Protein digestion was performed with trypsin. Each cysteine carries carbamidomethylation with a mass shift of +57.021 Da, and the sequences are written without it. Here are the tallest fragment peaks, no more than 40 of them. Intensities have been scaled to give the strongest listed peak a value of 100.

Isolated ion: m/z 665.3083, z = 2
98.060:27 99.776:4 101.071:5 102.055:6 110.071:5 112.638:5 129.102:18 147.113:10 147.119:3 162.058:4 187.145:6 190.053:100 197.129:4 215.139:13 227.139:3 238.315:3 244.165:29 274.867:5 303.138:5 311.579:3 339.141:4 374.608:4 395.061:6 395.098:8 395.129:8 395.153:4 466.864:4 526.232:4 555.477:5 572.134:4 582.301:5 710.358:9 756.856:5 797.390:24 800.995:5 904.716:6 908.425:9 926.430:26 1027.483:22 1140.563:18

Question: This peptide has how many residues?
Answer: The peptide has 11 residues.

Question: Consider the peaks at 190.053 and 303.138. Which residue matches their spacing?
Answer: The separation is 113.085, consistent with leucine or isoleucine (L/I) at residue mass 113.084.

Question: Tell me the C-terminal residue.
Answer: Lysine, symbol K.

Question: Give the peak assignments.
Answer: 147.113 y1 +K; 244.165 y2 +P; 582.301 y5 +NSH; 710.358 y6 +Q; 797.390 y7 +S; 926.430 y8 +E; 1027.483 y9 +T; 1140.563 y10 +L; 190.053 b1 +(ac)-M(ox); 303.138 b2 +L; 129.102 y1-H2O; 227.139 y2-NH3; 908.425 y8-H2O; 162.058 a1; 187.145 internal-LT-CO; 197.129 internal-LT-H2O; 215.139 internal-LT; 339.141 internal-NSH; 101.071 imm(Q); 102.055 imm(E); 110.071 imm(H)

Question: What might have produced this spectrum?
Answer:
  (ac)-M(ox)LTESQNSHPK [confident, 99%]

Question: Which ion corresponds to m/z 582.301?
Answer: m/z 582.301: y5, the last 5 residues (NSHPK), charge 1+.

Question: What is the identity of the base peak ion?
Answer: Peak m/z 190.053 -> b1: the first residue (M), charge 1+.

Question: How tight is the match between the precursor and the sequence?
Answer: Compared with the calculated m/z (665.3088), the error amounts to -0.8 ppm.